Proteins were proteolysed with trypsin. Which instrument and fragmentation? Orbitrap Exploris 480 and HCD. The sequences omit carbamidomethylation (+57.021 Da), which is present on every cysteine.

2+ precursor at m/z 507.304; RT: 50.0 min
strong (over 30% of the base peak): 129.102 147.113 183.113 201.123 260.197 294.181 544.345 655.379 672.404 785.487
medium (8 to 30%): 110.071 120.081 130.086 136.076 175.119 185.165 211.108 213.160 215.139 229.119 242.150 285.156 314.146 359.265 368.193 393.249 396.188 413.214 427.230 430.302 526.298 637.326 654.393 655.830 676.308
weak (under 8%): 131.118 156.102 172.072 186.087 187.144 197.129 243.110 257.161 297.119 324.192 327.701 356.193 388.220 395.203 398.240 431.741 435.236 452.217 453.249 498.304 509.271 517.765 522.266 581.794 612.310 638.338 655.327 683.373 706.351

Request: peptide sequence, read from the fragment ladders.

The precursor sits at m/z 507.304 with charge 2+, so the neutral mass is 1012.593 Da.

Reading the y ions from the C-terminus, with water plus a proton (19.018) as the start:
y1 147.113: +128.095 = K
y2 260.197: +113.084 = L/I
y3 359.265: +99.068 = V
y4 430.302: +71.037 = A
y5 544.345: +114.043 = N
y6 672.404: +128.059 = Q
y7 785.487: +113.083 = L/I
MH+ minus the last y ion: 228.11 = a gap (could be D + L/I, or E + V, in either order)

So far the sequence reads {228.11}LQNAVLK, with masses in place of the unread parts. Mass does not tell L from I, so L stands for either.

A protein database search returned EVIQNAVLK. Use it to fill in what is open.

The gap of 228.11 is EV, calculated 228.111.
The whole peptide comes to 1012.592 Da, against 1012.593 measured.

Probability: 99%
Annotation: 129.102 [y1-H2O], 130.086 [y1-NH3], 147.113 [y1], 185.165 [internal VI-CO], 186.087 [internal NA], 201.123 [a2], 211.108 [b2-H2O], 213.160 [internal VI], 229.119 [b2], 242.150 [internal IQ], 243.110 [internal QN], 260.197 [y2], 285.156 [internal NAV], 314.146 [internal QNA], 324.192 [b3-H2O], 356.193 [internal IQN], 359.265 [y3], 393.249 [y7^2+], 398.240 [internal NAVL], 413.214 [internal QNAV], 427.230 [internal IQNA], 430.302 [y4], 544.345 [y5], 637.326 [b6-H2O], 655.379 [y6-NH3], 672.404 [y6], 785.487 [y7]